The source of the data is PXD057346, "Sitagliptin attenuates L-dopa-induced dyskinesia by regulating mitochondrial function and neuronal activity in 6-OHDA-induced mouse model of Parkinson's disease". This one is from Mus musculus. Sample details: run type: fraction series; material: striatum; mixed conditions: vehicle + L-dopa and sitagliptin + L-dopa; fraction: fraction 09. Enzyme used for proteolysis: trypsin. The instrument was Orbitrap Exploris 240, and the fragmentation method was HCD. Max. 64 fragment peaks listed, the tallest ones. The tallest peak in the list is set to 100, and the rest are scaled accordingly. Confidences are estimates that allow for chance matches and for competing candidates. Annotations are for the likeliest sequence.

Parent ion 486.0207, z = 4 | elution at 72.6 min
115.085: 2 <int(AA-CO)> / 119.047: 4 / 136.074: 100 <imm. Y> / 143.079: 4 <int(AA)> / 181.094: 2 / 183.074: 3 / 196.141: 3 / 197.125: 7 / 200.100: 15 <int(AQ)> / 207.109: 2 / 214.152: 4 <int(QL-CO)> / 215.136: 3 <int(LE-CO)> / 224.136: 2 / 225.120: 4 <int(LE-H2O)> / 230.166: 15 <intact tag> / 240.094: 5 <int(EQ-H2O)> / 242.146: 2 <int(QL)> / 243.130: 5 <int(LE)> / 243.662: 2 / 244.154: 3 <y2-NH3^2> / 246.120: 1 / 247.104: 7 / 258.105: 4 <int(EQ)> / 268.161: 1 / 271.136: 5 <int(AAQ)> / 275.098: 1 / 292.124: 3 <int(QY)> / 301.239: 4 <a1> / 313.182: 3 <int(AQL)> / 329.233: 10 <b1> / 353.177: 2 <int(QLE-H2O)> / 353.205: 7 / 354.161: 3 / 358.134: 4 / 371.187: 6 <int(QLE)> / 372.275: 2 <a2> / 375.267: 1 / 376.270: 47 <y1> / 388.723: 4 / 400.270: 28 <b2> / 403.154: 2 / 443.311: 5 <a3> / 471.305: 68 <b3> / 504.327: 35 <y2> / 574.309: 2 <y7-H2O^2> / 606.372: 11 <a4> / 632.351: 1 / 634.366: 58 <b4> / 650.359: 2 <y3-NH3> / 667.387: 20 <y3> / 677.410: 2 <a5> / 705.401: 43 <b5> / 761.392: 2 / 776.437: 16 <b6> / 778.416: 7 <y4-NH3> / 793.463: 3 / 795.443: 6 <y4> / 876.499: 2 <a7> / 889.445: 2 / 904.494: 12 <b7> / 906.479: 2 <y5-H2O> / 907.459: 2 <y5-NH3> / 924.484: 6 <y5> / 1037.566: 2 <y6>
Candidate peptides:
* (tmt)-VAAYAAQLEQYQK(tmt), probability 0.99
Mass error: -12.1 ppm | Share of listed intensity explained: 90% | Bond coverage: 12 of 12 | Taxon: Mus musculus | Order not fixed by the main ion series: none